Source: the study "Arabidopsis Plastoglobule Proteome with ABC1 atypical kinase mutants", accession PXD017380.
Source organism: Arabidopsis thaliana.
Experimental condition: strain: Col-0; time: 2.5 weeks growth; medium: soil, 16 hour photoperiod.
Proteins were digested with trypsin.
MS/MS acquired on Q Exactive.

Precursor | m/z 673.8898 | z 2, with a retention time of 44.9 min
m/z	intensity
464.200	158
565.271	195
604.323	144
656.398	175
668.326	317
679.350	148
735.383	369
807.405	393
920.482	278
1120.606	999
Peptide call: LLSLIQDELFR
ID confidence: 0.90
Close rivals: -
Mods: none
Error: +3.3 ppm
Backbone bonds with an ion: 4 of 10
Order not fixed by the main ion series: S3-L4, D7-R11
Annotation: {"y9": 1120.61, "y6": 807.41, "y7": 920.48, "y5": 679.35}